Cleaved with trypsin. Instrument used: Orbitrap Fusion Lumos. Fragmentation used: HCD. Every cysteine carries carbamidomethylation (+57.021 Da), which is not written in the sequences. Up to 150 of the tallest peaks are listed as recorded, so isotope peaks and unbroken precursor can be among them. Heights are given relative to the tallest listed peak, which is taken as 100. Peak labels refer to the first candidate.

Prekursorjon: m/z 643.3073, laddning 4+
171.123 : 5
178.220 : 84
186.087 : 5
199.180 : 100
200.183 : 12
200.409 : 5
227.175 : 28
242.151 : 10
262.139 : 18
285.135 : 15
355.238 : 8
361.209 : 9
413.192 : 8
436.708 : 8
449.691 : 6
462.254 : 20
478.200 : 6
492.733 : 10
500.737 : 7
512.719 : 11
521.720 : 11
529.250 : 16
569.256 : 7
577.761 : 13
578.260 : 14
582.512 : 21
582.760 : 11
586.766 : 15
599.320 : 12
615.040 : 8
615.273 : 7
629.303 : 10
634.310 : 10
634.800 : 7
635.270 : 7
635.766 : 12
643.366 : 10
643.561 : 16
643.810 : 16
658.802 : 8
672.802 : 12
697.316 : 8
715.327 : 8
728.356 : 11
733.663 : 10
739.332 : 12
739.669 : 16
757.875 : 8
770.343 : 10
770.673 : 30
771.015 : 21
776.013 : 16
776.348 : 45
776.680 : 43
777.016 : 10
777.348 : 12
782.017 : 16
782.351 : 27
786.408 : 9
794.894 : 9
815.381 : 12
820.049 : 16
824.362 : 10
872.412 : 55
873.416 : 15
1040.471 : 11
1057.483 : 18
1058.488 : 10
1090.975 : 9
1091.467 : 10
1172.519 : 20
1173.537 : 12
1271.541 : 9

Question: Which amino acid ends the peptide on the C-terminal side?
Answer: Lysine, i.e. K.

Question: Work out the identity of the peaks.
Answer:
262.139,y2
361.209,y3
462.254,y4
599.320,y5
728.356,y6
815.381,y7
872.412,y8
436.708,y8 2+
500.737,y9 2+
1057.483,y10
529.250,y10 2+
1172.519,y11
586.766,y11 2+
715.327,y14 2+
824.362,y15 2+
739.332,y19 3+
782.017,y20 3+
227.175,b2
355.238,b3
1040.471,y10-NH3
577.761,y11-H2O 2+
634.310,b10-H2O 2+
634.800,b10-NH3 2+
199.180,a2
186.087,int. GQ
242.151,int. IQ
285.135,int. FH
413.192,int. QFH
200.183,a2 isotope
578.260,y11-H2O 2+ isotope
739.669,y19 3+ isotope
782.351,y20 3+ isotope
873.416,y8 isotope
1058.488,y10 isotope

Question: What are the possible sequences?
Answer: LIQFHFHW(+31.99)GSLDGQGSEHTVDK [85%] or something unlisted [15%]